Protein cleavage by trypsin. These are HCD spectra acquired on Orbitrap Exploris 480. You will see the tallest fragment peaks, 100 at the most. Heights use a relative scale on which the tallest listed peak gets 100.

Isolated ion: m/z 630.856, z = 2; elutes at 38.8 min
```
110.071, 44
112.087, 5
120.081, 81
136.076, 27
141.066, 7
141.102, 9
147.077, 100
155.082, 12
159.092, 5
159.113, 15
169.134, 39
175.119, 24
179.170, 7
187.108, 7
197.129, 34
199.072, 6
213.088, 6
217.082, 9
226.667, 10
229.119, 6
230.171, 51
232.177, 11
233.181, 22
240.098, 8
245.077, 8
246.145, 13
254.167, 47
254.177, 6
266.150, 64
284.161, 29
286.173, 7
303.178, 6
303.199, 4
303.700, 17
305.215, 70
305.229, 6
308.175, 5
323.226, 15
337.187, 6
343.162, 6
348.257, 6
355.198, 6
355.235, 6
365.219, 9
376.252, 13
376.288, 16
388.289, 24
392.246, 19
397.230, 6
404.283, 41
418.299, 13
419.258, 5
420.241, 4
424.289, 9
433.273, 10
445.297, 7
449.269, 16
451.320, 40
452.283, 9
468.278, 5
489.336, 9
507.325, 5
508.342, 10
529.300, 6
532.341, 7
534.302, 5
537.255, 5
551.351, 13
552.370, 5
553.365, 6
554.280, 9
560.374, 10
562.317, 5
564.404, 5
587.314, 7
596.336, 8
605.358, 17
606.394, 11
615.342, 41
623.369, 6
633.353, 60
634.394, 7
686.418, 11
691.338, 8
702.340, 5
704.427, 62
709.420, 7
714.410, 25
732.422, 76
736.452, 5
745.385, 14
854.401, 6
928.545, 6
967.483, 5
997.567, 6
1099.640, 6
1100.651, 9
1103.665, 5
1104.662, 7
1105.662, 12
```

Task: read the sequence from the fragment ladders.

The precursor at m/z 630.856 with charge 2+ has a neutral mass of 1259.697 Da.

From the C-terminus, the y series, with water plus one proton (19.018) as its origin:
y1 147.077: +128.059 = Q
y2 246.145: +99.068 = V
y ion 529.300: +283.155 = an open gap
Step from the last y ion to MH+: 731.40 = an open gap

For the b series, read from the N-terminus and start from a proton (1.007):
b1 392.246: +391.239 = S with the terminal +304.21
b2 449.269: +57.023 = G
b4 633.353: +184.084 = a gap (could be P + S, in either order)
b5 732.422: +99.069 = V
b7 928.545: +196.123 = a gap (could be P + V, in either order)
Delta (MH+ - H2O - last b): 314.15 = a gap (could be Q + W, in either order)

b 928.545 plus y 246.145 differs from the neutral mass plus two protons by 87.02 = S

Combined: (tmtpro)-SG[184.084]V[196.123]SVQ. These steps give only the mass of each gap.

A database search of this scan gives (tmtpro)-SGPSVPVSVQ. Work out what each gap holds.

PS accounts for the 184.084 gap (calc. 184.085).
PV accounts for the 196.123 gap (calc. 196.121).
Peptide mass: 1259.705 Da (calculated).

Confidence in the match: 99%
Peak annotations: y1 +Q (147.077); y2 +V (246.145); y5 +PVS (529.300); b1 +(tmtpro)-S (392.246); b2 +G (449.269); b4 +PS (633.353); b5 +V (732.422); b7 +PV (928.545); y2-NH3 (229.119); b4-H2O (615.342); b5-H2O (714.410); b8-H2O (997.567); a4 (605.358); a5 (704.427); PSV-H2O internal (266.150); PSV internal (284.161); cleaved tag (305.215)